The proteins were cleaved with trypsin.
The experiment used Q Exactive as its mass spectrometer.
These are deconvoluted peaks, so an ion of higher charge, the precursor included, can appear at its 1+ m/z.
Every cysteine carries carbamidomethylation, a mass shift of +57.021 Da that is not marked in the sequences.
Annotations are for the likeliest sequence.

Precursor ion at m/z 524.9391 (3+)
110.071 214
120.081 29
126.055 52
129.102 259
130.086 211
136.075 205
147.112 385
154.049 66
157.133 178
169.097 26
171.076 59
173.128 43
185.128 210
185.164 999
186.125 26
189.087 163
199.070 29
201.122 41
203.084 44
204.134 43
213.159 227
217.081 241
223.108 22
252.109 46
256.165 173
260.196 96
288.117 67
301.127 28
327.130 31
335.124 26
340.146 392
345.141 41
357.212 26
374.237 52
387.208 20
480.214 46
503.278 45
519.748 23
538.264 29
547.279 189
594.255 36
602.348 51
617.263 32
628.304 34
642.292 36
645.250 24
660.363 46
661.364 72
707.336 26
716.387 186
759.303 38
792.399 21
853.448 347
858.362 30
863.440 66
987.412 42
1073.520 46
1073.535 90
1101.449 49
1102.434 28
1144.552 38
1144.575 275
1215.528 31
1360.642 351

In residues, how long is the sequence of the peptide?
It contains 14 residues.

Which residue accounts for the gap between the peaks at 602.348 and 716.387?
For a gap of 114.039, the match is asparagine (N), with residue mass 114.043.

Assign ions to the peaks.
a2: 185.164
y1: 147.112
y12: 1360.642
y7: 853.448
y10: 1144.575
y1-H2O: 129.102
internal SE: 217.081
b2: 213.159
H immonium: 110.071
y1-NH3: 130.086
Y immonium: 136.075
y6: 716.387
internal SE-CO: 189.087
y2: 260.196
y9: 1073.535
internal SEA: 288.117
y3: 374.237
y5: 602.348
internal HN: 252.109
y4: 503.278
internal LS-CO: 173.128
internal SEAG: 345.141
internal LS: 201.122
y11-H2O 2+: 628.304
internal SE-H2O: 199.070
internal YH: 301.127
y3-NH3: 357.212

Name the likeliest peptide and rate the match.
VLSEAGYHNVENIK [confident, 99%]

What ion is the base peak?
That's a2 at m/z 185.164, in other words the first 2 residues (VL), charge 1+, minus CO.